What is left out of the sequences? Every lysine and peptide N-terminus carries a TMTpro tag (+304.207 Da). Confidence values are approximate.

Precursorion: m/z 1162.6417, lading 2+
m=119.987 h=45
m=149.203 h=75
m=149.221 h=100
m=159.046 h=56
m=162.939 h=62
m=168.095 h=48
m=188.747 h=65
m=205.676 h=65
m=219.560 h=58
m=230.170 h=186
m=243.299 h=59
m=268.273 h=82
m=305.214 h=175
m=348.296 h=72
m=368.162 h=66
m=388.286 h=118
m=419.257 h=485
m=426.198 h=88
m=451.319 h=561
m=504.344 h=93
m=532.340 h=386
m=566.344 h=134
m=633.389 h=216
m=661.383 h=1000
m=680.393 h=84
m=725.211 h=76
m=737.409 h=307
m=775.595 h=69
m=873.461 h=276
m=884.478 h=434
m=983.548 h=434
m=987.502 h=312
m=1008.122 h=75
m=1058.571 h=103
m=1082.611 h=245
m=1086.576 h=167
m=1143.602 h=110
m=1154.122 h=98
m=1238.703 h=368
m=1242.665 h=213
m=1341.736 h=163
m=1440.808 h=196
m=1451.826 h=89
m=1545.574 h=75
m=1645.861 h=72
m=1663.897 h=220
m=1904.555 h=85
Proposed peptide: NLEPDNVGVVVFGNDK, 0.99
Formula: C91[13C]14H168N22[15N]4O32
Protein match: ATP synthase F(1) complex subunit alpha, mitochondrial (Atp5f1a, Q03265)
Position in protein: 108-123
Measured neutral mass: 2323.269 Da
Peptide ends: one end was not made by the enzyme
Residues whose order the peaks leave open: P4-D5
Marked peaks: y1 (451.319) | y2 (566.344) | y3 (680.393) | y4 (737.409) | y5 (884.478) | y6 (983.548) | y7 (1082.611) | y9 (1238.703) | y11 (1451.826) | y13 (1663.897) | b1 (419.257) | b2 (532.340) | b3 (661.383) | b5 (873.461) | b6 (987.502) | b7 (1086.576) | b8 (1143.602) | b9 (1242.665) | b10 (1341.736) | b11 (1440.808) | a2 (504.344) | a3 (633.389) | parent-NH3++ (1154.122) | internal PDNV (426.198) | intact tag (305.214)

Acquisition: Sample source (organism): Mus musculus. Sample details: strain: C57BL/6J; genotype: wild type; mixed in run: ages 6, 15, 24 and 30 months. The digest was prepared with trypsin. Measured on Orbitrap Fusion Lumos.